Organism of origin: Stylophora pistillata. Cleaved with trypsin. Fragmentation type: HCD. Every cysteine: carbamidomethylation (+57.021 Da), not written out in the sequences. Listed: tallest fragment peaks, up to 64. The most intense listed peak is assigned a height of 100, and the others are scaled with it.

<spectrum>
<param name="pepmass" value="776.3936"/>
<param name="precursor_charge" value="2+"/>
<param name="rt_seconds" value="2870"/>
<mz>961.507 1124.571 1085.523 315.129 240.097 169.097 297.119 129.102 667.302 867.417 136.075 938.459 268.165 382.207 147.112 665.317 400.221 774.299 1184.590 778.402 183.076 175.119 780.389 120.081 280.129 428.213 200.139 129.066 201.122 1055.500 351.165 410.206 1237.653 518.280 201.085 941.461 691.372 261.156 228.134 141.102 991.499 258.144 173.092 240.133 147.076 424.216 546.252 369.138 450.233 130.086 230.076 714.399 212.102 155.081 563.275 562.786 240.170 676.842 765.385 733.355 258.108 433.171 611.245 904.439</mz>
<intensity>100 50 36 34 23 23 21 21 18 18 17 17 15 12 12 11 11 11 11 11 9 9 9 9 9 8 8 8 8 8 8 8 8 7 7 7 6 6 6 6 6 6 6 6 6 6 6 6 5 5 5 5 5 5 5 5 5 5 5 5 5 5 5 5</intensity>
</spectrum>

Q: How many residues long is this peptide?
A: The peptide has 13 residues.

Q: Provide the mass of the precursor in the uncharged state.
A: 1550.773 Da, i.e. (m/z − 1.00728) × 2.

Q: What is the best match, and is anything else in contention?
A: EANIYPVQVSFER
ID confidence: 99%

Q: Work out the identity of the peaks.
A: imm. F at 120.081; imm. Y at 136.075; a2 at 173.092; y1 at 175.119; b2-H2O at 183.076; internal NI-CO at 200.139; b2 at 201.085; internal NI at 228.134; b3-H2O at 297.119; b3 at 315.129; a4 at 400.221; b4-H2O at 410.206; y7-NH3²⁺ at 424.216; b4 at 428.213; y9²⁺ at 562.786; y6 at 765.385; y8 at 961.507; y9 at 1124.571; y10 at 1237.653
Probable second peptide in the scan: EAPAVFASIGADYNK (2+, m/z 776.89): y1 at 147.112; y2 at 261.156; y6 at 667.302; y7 at 780.389; y8 at 867.417; y9 at 938.459; y10 at 1085.523; y11 at 1184.590